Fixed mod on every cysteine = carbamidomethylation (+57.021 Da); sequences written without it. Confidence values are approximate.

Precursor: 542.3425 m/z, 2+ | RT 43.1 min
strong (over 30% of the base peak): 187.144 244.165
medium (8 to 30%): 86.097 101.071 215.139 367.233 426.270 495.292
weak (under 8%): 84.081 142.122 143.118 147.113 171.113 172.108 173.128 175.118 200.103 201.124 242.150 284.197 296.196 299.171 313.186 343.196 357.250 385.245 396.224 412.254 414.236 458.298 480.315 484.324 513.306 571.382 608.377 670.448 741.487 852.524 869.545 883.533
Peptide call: TIQAVLTIPK
Confidence: 0.99
Mods: none | Backbone bonds with an ion: 8 of 9 | Protein's organism: Canis lupus | Measured neutral mass: 1082.670 Da
Matched peaks: {"84.08": "imm K-NH3", "86.10": "imm L/I", "101.07": "imm Q", "143.12": "internal AV-CO", "147.11": "y1", "171.11": "internal AV", "172.11": "internal QA-CO", "187.14": "a2", "200.10": "internal QA", "215.14": "b2", "242.15": "internal IQ", "244.17": "y2", "284.20": "internal AVL", "299.17": "internal QAV", "313.19": "internal IQA", "343.20": "b3", "357.25": "y3", "385.25": "internal AVLT", "396.22": "b4-H2O", "412.25": "internal IQAV", "414.24": "b4", "426.27": "y8-H2O++", "458.30": "y4", "495.29": "b5-H2O", "513.31": "b5", "571.38": "y5", "608.38": "b6-H2O", "670.45": "y6", "741.49": "y7", "852.52": "y8-NH3", "869.55": "y8"}

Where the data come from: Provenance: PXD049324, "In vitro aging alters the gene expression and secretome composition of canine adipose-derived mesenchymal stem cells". The sample was taken from Canis lupus familiaris. Recorded for this sample: strain: adipose-derived mesenchymal stem cells; material: secretome (conditioned culture medium); health: healthy donor; medium: serum-free DMEM low glucose, 48 h; extract: TCA/deoxycholate protein precipitation, trypsin digest. enzyme=trypsin. Acquisition instrument: Q Exactive Plus.